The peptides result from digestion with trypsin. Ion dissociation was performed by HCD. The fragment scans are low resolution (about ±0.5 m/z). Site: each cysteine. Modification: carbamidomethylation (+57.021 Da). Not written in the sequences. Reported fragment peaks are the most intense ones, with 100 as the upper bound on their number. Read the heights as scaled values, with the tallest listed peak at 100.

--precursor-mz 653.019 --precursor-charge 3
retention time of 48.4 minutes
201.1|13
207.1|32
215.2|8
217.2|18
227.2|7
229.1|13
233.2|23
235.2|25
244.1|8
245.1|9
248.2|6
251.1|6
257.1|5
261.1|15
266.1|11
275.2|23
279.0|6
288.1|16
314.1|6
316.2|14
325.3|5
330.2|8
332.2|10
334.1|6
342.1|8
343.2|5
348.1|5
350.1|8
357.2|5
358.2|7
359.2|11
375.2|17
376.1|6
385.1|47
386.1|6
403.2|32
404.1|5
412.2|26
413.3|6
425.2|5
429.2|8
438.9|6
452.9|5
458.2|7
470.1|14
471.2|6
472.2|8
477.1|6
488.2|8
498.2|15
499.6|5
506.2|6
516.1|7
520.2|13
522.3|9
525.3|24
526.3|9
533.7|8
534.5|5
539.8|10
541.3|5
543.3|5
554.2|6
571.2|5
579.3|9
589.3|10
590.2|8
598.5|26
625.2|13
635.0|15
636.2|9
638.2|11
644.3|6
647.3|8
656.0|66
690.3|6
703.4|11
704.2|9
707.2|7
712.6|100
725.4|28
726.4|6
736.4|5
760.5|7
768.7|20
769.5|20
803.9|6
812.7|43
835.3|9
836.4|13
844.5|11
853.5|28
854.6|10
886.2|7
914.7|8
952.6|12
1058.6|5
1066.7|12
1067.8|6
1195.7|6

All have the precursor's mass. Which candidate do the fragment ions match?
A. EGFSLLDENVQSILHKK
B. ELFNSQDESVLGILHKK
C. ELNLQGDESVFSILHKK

A, namely EGFSLLDENVQSILHKK.

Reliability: firm
Annotated peaks: 207.1 = y3++; 257.1 = y2-H2O; 275.2 = y2; 316.2 = b3-H2O; 334.1 = b3; 403.2 = b4-H2O; 404.1 = b4-H2O isotope; 412.2 = y3; 413.3 = y3 isotope; 525.3 = y4; 526.3 = y4 isotope; 533.7 = y9++; 598.5 = y10++; 638.2 = y5; 647.3 = b6; 656.0 = y11++; 712.6 = y12++; 725.4 = y6; 726.4 = y6 isotope; 768.7 = y13++; 812.7 = y14++; 853.5 = y7; 854.6 = y7 isotope; 914.7 = y16++; 952.6 = y8; 1066.7 = y9; 1067.8 = y9 isotope; 1195.7 = y10